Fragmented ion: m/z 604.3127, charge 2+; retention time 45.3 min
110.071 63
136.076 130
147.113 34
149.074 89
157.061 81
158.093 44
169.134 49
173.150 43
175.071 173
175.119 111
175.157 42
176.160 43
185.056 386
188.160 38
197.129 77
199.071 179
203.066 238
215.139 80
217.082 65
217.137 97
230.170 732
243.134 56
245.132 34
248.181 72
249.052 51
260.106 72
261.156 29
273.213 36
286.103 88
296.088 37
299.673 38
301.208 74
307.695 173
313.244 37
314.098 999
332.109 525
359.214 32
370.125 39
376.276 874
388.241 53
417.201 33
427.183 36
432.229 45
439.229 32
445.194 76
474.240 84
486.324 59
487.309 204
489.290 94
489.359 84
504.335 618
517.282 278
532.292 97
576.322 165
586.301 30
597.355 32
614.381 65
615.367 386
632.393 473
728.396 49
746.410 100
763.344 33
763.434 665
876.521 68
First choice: DSEIMQQK[+229.1629]
Probability: 99%
PTMs: a TMT 6/10/11-plex tag on K8; Formula: C47[13C]4H87N12[15N]O18S; Monoisotopic mass: 1206.6117 Da; Share of listed intensity explained: 74%; Cleavages seen: 6 of 7; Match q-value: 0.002
Assignments: [(175.071, "a2"), (185.056, "b2-H2O"), (199.071, "int(SE-H2O)"), (203.066, "b2"), (215.139, "int(EI-CO)"), (217.082, "int(SE)"), (217.137, "int(IM-CO)"), (230.170, "tag ion"), (243.134, "int(EI)"), (245.132, "int(IM)"), (260.106, "int(MQ)"), (314.098, "b3-H2O"), (332.109, "b3"), (376.276, "y1"), (417.201, "a4"), (427.183, "b4-H2O"), (445.194, "b4"), (486.324, "y2-H2O"), (487.309, "y2-NH3"), (504.335, "y2"), (614.381, "y3-H2O"), (615.367, "y3-NH3"), (632.393, "y3"), (746.410, "y4-NH3"), (763.434, "y4"), (876.521, "y5")]

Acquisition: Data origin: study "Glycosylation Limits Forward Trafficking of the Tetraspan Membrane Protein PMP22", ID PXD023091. The biological source of the sample is Homo sapiens. Sample conditions: strain: HEK293; material: cell lysate; treatment: anti-myc co-immunoprecipitation (PMP22 bait); extract: anti-myc immunoprecipitate; method: TMT 6-plex, MudPIT LC-MS/MS. Digestion of the proteins employed trypsin. Fragmented by HCD.